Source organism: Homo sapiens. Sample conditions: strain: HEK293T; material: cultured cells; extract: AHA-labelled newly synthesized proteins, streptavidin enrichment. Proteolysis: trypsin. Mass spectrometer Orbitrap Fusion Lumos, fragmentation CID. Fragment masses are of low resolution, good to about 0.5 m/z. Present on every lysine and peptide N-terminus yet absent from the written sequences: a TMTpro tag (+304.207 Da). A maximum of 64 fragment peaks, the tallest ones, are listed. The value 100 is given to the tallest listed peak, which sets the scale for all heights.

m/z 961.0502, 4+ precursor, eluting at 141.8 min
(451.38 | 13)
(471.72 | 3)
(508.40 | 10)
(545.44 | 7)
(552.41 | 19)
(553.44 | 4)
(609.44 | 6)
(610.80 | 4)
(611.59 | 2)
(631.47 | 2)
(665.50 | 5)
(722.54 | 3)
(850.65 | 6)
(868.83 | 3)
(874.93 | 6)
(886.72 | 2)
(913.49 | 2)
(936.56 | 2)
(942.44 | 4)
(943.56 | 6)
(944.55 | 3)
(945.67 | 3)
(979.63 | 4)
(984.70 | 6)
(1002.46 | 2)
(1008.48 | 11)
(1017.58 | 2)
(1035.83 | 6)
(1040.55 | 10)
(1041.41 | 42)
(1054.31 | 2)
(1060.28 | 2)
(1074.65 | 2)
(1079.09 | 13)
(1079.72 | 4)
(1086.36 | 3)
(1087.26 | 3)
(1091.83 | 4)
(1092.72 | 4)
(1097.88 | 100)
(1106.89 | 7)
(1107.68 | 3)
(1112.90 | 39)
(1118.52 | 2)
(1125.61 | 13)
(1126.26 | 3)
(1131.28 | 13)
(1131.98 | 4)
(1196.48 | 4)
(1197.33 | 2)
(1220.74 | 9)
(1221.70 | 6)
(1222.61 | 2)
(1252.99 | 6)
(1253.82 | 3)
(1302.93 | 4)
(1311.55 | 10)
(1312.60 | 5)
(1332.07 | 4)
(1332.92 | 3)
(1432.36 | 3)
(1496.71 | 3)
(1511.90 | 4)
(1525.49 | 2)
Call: NLVELSFLPGDTGKPDVLSASLEGQLTK
Assignment confidence: confident, 99%
Could also be: none found
Mods: only the fixed ones | Calculated monoisotopic mass: 3840.1706 Da | Explained intensity: 44% | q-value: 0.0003 | Taxon: Homo sapiens | Measured neutral mass: 3840.172 Da | Residues the ladder does not order: N1-V3, E4-L8, P9-T12, P15-L18, S19-S21, G24-Q25
Fragment annotation: y1+ +K (451.38), y2+ +T (552.41), y3+ +L (665.50), y5+ +GQ (850.65), y6+ +E (979.63), y7+ +L (1092.72), y15++ (1097.88), y16++ +G (1126.26), y20++ (1311.55), b3+ +NLV (631.47), b8+ (1220.74), b14++ (1040.55), b18++ (1252.99), y7-H2O+ (1074.65), b6-NH3+ (943.56), a7+ (1079.72), y2+ iso1 (553.44), b6-NH3+ iso1 (944.55), b8+ iso1 (1221.70)